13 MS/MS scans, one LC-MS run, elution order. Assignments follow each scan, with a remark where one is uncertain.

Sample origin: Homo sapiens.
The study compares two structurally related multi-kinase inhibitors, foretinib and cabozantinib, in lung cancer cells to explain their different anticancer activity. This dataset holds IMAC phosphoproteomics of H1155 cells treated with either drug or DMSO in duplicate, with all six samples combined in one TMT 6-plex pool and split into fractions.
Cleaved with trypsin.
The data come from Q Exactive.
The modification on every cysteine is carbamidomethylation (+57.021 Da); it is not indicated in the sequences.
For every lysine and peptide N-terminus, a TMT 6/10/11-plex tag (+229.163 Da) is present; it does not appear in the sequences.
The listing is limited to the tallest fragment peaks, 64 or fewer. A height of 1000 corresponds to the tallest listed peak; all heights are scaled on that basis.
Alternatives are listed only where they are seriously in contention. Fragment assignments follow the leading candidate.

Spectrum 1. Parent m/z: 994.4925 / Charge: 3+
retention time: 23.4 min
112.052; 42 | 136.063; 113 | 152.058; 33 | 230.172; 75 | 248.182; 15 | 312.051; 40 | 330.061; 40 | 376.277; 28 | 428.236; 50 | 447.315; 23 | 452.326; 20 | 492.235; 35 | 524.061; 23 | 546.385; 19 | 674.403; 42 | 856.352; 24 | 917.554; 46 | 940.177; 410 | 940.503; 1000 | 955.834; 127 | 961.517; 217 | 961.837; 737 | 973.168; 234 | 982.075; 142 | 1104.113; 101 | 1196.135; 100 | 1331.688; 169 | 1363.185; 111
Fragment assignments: cleaved tag = 230.172, y_1 = 376.277, b_2-64 = 428.236, y_2 = 447.315, y_4^2+ = 452.326, b_2 = 492.235, y_3 = 546.385, y_8^2+ = 674.403, y_10^2+ = 917.554, y_11^2+ = 982.075, y_13^2+ = 1104.113, y_15-98^2+ = 1196.135
Rank 1: M(+15.99)DS(+79.97)DEDEKEGEEEKVAK picked at isotope +1 [fairly confident]
PTMs: oxidation on M1 and phosphorylation on S3 | Neutral mass: 2980.456 Da (M+1 peak)

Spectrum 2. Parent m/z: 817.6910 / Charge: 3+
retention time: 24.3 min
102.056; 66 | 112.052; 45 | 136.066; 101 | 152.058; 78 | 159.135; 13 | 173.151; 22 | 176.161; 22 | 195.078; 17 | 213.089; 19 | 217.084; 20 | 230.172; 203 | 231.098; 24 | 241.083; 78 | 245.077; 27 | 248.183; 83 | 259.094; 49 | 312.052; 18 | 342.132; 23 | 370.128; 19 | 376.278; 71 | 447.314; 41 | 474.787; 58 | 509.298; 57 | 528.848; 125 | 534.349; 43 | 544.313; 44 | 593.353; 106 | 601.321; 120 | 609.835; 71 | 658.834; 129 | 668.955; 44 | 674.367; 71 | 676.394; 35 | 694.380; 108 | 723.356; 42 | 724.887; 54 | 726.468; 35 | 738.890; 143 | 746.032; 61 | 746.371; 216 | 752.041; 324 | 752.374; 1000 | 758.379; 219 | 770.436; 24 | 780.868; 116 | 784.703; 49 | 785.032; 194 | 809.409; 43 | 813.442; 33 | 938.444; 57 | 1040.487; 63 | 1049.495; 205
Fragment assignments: E immonium = 102.056, cleaved tag = 230.172, y_1 = 376.278, y_2 = 447.314, b_4^2+ = 474.787, b_5-98^2+ = 509.298, y_3 = 534.349, y_4 = 694.380, parent-98^3+ = 784.703, parent-98^3+ 13C = 785.032, y_5 = 809.409, y_6 = 938.444
Rank 1: EKTMS(+79.97)S(+79.97)DDEDCSAK picked at isotope +1 [fairly confident]
PTMs: phosphorylation on S5 and phosphorylation on S6 | Neutral mass: 2450.051 Da (M+1 peak)

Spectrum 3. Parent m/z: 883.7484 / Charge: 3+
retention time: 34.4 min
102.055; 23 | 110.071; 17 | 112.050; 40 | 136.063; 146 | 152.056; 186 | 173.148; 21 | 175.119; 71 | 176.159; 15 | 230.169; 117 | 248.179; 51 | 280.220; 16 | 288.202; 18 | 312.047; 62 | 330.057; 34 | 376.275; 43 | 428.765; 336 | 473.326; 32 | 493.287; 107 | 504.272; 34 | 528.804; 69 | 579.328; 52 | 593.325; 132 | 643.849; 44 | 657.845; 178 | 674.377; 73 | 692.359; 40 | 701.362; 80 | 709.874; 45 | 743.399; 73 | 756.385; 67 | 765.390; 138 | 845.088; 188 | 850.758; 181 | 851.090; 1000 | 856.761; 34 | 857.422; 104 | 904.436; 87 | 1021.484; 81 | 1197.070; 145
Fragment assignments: E immonium = 102.055, y_1 = 175.119, cleaved tag = 230.169, y_2 = 288.202, b_4^2+ = 428.765, b_5^2+ = 493.287, y_4 = 504.272, b_6^2+ = 528.804, b_7^2+ = 593.325, b_8^2+ = 657.845, y_6 = 674.377, b_9-18^2+ = 692.359, b_9^2+ = 701.362, y_7-98 = 743.399, b_10-18^2+ = 756.385, b_10^2+ = 765.390, parent-98^3+ = 850.758, parent-98^3+ 13C = 851.090, b_12^2+ = 904.436, y_9-98 = 1021.484
Rank 1: KGPDEAEESQYDS(+79.97)GIESLR picked at isotope +1 [fairly confident]
PTMs: phosphorylation on S13 | Neutral mass: 2648.223 Da (M+1 peak)

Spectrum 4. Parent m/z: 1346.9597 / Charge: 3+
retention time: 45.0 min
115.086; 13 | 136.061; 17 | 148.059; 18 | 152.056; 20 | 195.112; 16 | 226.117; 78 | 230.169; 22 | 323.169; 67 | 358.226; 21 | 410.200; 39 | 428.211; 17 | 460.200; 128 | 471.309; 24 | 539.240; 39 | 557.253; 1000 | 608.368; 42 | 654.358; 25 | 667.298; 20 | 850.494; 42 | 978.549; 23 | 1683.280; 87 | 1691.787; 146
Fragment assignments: y_1 = 148.059, internal PP = 195.112, internal QP = 226.117, cleaved tag = 230.169, internal QPP = 323.169, b_1 = 358.226, internal PPQS = 410.200, y_4 = 460.200, b_2 = 471.309, y_5-18 = 539.240, y_5 = 557.253, b_3 = 608.368, b_10^2+ = 654.358, y_6-18 = 667.298, b_5 = 850.494, b_7 = 978.549
Rank 1: QLHLEGASLELSDDDTESKTS(+79.97)DVNETQPPQSE picked at isotope +1 [doubtful]; or QLHLEGASLELSDDDTES(+79.97)KTSDVNETQPPQSE picked at isotope +1 [doubtful]; or QLHLEGASLELS(+79.97)DDDTESKTSDVNETQPPQSE picked at isotope +1 [doubtful]; or QLHLEGASLELS(+79.97)DDDTESKTSDVN(+0.98)ETQPPQSE [doubtful]
Neutral mass: 4037.857 Da (M+1 peak)

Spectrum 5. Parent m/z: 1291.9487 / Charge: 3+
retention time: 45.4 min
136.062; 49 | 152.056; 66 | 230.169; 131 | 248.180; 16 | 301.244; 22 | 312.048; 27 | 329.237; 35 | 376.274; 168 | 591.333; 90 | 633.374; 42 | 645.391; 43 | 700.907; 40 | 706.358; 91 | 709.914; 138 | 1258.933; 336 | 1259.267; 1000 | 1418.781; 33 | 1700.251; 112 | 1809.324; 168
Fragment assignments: cleaved tag = 230.169, a_1 = 301.244, b_1 = 329.237, y_1 = 376.274, b_3 = 591.333, y_4 = 633.374, y_8^2+ = 645.391, y_9-18^2+ = 700.907, b_4 = 706.358, y_9^2+ = 709.914
Rank 1: VFDDES(+79.97)DEKEDEEYADEKGLEAADK picked at isotope +1 [leaning]; or VFDDESDEKEDEEY(+79.97)ADEKGLEAADK picked at isotope +1 [doubtful]
The fragments leave the site open.
Neutral mass: 3872.824 Da (M+1 peak)

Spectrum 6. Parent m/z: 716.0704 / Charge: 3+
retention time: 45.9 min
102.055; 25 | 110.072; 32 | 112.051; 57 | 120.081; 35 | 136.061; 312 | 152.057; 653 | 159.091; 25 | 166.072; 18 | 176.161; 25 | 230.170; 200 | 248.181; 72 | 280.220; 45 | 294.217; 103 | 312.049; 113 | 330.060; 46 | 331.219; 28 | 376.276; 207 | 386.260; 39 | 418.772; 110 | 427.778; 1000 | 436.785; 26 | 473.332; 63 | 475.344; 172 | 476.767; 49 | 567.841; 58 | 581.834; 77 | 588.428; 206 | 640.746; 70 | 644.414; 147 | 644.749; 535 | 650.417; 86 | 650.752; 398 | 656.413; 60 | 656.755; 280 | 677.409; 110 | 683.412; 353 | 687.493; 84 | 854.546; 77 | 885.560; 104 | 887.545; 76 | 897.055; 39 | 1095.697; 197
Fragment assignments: E immonium = 102.055, cleaved tag = 230.170, b_1^2+ = 294.217, y_1 = 376.276, b_3^2+ = 386.260, b_4-98^2+ = 427.778, y_2 = 475.344, b_4^2+ = 476.767, b_6^2+ = 581.834, y_3 = 588.428, y_4 = 687.493, b_4-98 = 854.546, y_6-98 = 885.560, y_8-98 = 1095.697
Rank 1: KPST(+79.97)PLS(+79.97)EVIVK picked at isotope +1 [fairly confident]
PTMs: phosphorylation on T4 and phosphorylation on S7 | Neutral mass: 2145.189 Da (M+1 peak)

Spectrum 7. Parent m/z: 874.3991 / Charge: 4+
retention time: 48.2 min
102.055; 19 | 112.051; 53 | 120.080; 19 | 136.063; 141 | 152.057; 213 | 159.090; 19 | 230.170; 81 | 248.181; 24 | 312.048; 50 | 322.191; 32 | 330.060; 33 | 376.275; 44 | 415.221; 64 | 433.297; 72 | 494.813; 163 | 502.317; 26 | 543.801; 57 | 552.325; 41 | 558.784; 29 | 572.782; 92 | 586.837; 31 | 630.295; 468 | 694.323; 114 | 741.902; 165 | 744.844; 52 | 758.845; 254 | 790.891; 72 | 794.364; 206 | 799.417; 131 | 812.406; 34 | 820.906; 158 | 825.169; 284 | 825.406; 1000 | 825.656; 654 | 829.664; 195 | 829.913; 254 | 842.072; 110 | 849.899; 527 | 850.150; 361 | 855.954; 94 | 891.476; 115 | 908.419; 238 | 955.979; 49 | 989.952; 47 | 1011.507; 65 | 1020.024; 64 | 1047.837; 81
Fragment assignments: E immonium = 102.055, F immonium = 120.080, W immonium = 159.090, cleaved tag = 230.170, b_4^2+ = 322.191, y_1 = 376.275, b_6^2+ = 415.221, y_2 = 433.297, y_5-98^2+ = 494.813, y_3-98 = 502.317, y_5^2+ = 543.801, y_6-98^2+ = 552.325, b_8^2+ = 572.782, b_9^2+ = 630.295, b_10^2+ = 694.323, b_11^2+ = 758.845, y_9-98^2+ = 790.891, b_12^2+ = 794.364, b_6-17 = 812.406, b_14^2+ = 908.419, b_15^2+ = 989.952
Rank 1: GRAEGEWEDQEALDYFS(+79.97)DKES(+79.97)GK picked at isotope +1 [fairly confident]; or GRAEGEWEDQEALDY(+79.97)FSDKES(+79.97)GK picked at isotope +1 [doubtful]
The fragments leave the site open.
PTMs: phosphorylation on S17 and phosphorylation on S21 | Neutral mass: 3493.567 Da (M+1 peak)

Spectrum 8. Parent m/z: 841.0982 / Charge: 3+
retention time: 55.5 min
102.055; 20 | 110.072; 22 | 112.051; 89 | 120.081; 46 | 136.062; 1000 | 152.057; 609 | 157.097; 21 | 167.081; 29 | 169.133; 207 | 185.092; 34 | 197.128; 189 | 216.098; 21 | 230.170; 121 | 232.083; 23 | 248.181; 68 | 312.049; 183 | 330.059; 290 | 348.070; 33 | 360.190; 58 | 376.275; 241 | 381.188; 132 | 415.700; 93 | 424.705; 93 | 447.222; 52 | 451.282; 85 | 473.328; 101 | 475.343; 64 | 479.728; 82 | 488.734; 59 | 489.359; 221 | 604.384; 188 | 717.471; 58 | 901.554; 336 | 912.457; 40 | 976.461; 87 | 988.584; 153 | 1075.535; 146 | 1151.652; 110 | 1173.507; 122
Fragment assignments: cleaved tag = 230.170, internal PVY = 360.190, y_1 = 376.275, internal PVYS = 447.222, y_6^2+ = 451.282, y_2 = 489.359, y_3 = 604.384, y_4 = 717.471, y_6 = 901.554, b_7-98 = 976.461, y_7 = 988.584, b_8-98 = 1075.535, y_8 = 1151.652, b_8 = 1173.507
Rank 1: S(+79.97)LSM(+15.99)DSQVPVYSPSIDLK picked at isotope +1 [tentative]; or SLS(+79.97)M(+15.99)DSQVPVYSPSIDLK picked at isotope +1 [doubtful]; or SLSM(+15.99)DS(+79.97)QVPVYSPSIDLK picked at isotope +1 [doubtful]
The fragments leave the site open.
Neutral mass: 2520.273 Da (M+1 peak)

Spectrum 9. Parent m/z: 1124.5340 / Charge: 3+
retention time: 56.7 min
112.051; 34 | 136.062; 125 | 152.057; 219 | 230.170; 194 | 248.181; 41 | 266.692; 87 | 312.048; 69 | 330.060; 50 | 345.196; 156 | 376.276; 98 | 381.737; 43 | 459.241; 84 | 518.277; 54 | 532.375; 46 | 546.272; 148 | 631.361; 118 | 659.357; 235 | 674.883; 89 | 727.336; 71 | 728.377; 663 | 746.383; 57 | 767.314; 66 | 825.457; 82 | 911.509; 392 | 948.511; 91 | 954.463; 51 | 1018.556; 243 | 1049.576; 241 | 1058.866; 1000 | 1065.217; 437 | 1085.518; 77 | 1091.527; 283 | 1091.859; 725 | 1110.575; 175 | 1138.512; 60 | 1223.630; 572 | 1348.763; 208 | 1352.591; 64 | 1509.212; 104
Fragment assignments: cleaved tag = 230.170, y_2^2+ = 266.692, b_1 = 345.196, y_1 = 376.276, y_4^2+ = 381.737, b_2 = 459.241, a_3 = 518.277, y_2 = 532.375, b_3 = 546.272, a_4 = 631.361, b_4 = 659.357, y_10^2+ = 674.883, b_5-98 = 728.377, y_15^2+ = 911.509, b_7-98 = 954.463, y_17^2+ = 1018.556, y_7 = 1049.576, y_19-98^2+ = 1110.575, y_21-98^2+ = 1223.630, y_10 = 1348.763
Rank 1: DNSIS(+79.97)PES(+79.97)DVDTASTISLVTGETERK picked at isotope +2 [confident]
PTMs: phosphorylation on S5 and phosphorylation on S8 | Neutral mass: 3370.580 Da (M+2 peak)

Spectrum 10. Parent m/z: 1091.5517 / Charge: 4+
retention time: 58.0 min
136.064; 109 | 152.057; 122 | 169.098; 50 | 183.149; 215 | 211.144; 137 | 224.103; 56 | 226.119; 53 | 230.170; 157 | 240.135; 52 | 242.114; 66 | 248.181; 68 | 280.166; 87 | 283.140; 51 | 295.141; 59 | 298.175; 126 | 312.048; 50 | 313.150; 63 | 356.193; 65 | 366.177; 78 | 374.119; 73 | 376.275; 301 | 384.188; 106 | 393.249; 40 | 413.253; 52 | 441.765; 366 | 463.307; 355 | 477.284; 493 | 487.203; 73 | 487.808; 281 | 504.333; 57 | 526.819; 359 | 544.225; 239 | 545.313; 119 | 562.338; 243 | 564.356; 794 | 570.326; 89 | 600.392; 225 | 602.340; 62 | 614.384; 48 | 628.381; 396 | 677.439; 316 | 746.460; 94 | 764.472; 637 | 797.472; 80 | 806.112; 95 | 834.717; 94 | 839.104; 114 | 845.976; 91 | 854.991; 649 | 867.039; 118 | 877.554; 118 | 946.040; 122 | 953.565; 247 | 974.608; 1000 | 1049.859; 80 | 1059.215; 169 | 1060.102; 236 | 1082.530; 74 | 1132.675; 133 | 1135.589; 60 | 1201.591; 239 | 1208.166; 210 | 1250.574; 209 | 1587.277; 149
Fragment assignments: internal PL-28 = 183.149, internal PL = 211.144, internal PQ = 226.119, cleaved tag = 230.170, internal PLS-18 = 280.166, internal PLS = 298.175, y_1 = 376.275, y_2 = 463.307, y_7^2+ = 487.808, y_3 = 564.356, b_11^3+ = 570.326, b_3 = 602.340, b_7^2+ = 628.381, y_4 = 677.439, y_5-18 = 746.460, y_5 = 764.472, b_10^2+ = 797.472, b_11^2+ = 854.991, y_6 = 877.554, b_13-98^2+ = 946.040, y_7 = 974.608, b_15-98^2+ = 1060.102, y_9 = 1132.675
Rank 1: SREPQAKPQLDLS(+79.97)IDSLDLS(+79.97)CEEGTPLSITSK picked at isotope +1 [tentative]; or SREPQAKPQLDLS(+79.97)IDS(+79.97)LDLSCEEGTPLSITSK picked at isotope +1 [tentative]
The fragments leave the site open.
Neutral mass: 4362.178 Da (M+1 peak)

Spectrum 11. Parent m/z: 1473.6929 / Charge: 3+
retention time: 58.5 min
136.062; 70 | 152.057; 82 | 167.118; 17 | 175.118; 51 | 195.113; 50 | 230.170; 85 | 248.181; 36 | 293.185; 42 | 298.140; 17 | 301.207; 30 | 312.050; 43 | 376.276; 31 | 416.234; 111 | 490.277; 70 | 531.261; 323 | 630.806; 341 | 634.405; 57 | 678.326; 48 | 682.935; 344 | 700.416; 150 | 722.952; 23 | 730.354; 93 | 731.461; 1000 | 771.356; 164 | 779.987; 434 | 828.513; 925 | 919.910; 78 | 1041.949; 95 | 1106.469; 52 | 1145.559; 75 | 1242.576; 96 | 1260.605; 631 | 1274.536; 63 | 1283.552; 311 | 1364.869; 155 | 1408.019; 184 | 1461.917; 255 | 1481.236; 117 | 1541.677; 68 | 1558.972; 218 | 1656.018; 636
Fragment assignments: internal PP-28 = 167.118, y_1 = 175.118, internal PP = 195.113, cleaved tag = 230.170, internal PAE = 298.140, b_1 = 301.207, b_2 = 416.234, y_4 = 490.277, b_3 = 531.261, b_9^2+ = 630.806, y_9^2+ = 634.405, b_4 = 678.326, y_10^2+ = 682.935, y_6 = 700.416, y_11-17^2+ = 722.952, y_11^2+ = 731.461, b_12-98^2+ = 771.356, y_12^2+ = 779.987, y_13^2+ = 828.513, b_9 = 1260.605, y_10 = 1364.869, y_11 = 1461.917, y_12 = 1558.972, y_13 = 1656.018
Rank 1: ADDFPVRDDPS(+79.97)DVT(+79.97)DEDEGPAEPPPPPKLPLPAFR picked at isotope +2 [fairly confident]
PTMs: phosphorylation on S11 and phosphorylation on T14 | Neutral mass: 4418.057 Da (M+2 peak)

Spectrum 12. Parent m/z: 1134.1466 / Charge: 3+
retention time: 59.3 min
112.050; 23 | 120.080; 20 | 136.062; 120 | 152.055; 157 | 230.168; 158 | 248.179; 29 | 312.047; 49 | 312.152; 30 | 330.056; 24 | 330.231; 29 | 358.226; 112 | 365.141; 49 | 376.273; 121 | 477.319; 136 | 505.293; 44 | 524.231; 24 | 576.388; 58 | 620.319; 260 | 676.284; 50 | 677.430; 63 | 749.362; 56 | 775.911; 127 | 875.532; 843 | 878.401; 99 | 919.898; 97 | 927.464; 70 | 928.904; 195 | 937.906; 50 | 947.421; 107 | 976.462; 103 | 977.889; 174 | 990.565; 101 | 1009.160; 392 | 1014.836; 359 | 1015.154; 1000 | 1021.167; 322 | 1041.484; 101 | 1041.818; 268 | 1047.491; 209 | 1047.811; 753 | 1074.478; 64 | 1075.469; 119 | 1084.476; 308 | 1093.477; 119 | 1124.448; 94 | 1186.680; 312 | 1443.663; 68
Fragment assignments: F immonium = 120.080, cleaved tag = 230.168, internal DPV = 312.152, a_1 = 330.231, b_1 = 358.226, y_1 = 376.273, y_2 = 477.319, b_2 = 505.293, internal PDPVD = 524.231, y_3 = 576.388, b_3 = 620.319, y_4 = 677.430, b_4 = 749.362, y_6 = 875.532, b_5 = 878.401, b_6-98 = 947.421, y_7 = 990.565, y_9 = 1186.680
Rank 1: QFDEES(+79.97)LES(+79.97)FSS(+79.97)M(+15.99)PDPVDPTTVTK [doubtful]; or QFDEES(+79.97)LES(+79.97)FS(+79.97)SM(+15.99)PDPVDPTTVTK [doubtful]; or QFDEES(+79.97)LESFS(+79.97)S(+79.97)M(+15.99)PDPVDPTTVTK [doubtful]; or QFDEESLES(+79.97)FS(+79.97)S(+79.97)M(+15.99)PDPVDPTTVTK [doubtful]
The fragments leave the site open.
Neutral mass: 3399.418 Da

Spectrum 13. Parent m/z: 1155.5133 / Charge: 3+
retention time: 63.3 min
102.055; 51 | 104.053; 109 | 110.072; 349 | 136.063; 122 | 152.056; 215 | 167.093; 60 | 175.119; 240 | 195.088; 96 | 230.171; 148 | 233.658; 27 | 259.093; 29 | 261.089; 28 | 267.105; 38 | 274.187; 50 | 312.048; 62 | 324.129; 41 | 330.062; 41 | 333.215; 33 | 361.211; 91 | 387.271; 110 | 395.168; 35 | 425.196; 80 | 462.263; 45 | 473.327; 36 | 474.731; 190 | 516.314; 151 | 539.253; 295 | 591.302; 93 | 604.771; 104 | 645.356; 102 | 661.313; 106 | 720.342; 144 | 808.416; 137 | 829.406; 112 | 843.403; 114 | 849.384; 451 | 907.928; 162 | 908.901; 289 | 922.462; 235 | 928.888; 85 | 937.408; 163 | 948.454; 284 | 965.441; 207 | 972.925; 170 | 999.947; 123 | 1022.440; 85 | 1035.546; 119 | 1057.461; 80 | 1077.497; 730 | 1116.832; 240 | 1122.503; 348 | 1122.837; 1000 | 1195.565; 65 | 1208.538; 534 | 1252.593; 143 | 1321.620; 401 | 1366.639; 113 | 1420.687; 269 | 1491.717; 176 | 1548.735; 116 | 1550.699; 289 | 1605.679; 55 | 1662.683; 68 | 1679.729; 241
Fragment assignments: E immonium = 102.055, M immonium = 104.053, H immonium = 110.072, internal GH-28 = 167.093, y_1 = 175.119, internal GH = 195.088, cleaved tag = 230.171, internal EE = 259.093, internal EM = 261.089, y_2 = 274.187, internal GHE = 324.129, a_1 = 333.215, b_1 = 361.211, y_3 = 387.271, internal AGHE = 395.168, b_2 = 462.263, y_4 = 516.314, b_3 = 591.302, y_5 = 645.356, b_4 = 720.342, y_6 = 808.416, b_13^2+ = 843.403, b_5 = 849.384, b_14^2+ = 907.928, y_15-98^2+ = 908.901, y_7 = 922.462, y_16-98^2+ = 937.408, b_6 = 948.454, b_15^2+ = 965.441, y_17-98^2+ = 972.925, b_16-98^2+ = 999.947, y_8 = 1035.546, b_7 = 1077.497, y_9 = 1195.565, b_8 = 1208.538, y_10 = 1252.593, b_9 = 1321.620, y_11 = 1366.639, b_10 = 1420.687, b_11 = 1491.717, b_12 = 1548.735, y_13-98 = 1550.699, y_14-98 = 1679.729
Rank 1: MTEEEVEMLVAGHEDS(+79.97)NGCINYEELVR picked at isotope +2 [confident]
PTMs: phosphorylation on S16 | Neutral mass: 3463.518 Da (M+2 peak)